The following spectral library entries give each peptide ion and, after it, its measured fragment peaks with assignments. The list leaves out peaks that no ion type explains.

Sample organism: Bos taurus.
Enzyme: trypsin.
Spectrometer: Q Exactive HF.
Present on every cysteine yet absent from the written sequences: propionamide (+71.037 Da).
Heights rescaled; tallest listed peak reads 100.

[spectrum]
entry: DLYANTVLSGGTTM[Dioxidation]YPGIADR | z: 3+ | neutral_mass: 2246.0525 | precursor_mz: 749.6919
* 175.119(19) [y1]
* 201.123(46) [a2]
* 202.082(4) [int(SGG)]
* 216.098(7) [int(GGT)]
* 229.118(25) [b2]
* 269.124(4) [int(ANT-H2O)]
* 287.135(4) [int(ANT)]
* 290.146(5) [y2]
* 314.673(23) [y6^2+]
* 349.149(3) [int(YAN)]
* 361.183(22) [y3]
* 392.181(14) [b3]
* 463.222(7) [b4]
* 474.268(4) [y4]
* 531.284(15) [y5]
* 611.307(3) [y6-NH3]
* 628.340(100) [y6]
* 660.293(6) [b6-H2O]
* 678.308(5) [b6]
* 777.374(4) [b7]
* 791.400(29) [y7]
* 873.438(5) [b8-NH3]
* 954.431(24) [y8]
* 1055.476(17) [y9]
* 1156.524(4) [y10]
* 1195.533(3) [y11-H2O]
* 1213.553(5) [y11]
* 1252.558(4) [y12-H2O]
* 1270.576(10) [y12]
* 1339.592(7) [y13-H2O]
* 1357.601(9) [y13]
* 1452.682(6) [y14-H2O]
* 1470.694(6) [y14]
Reliability: 90%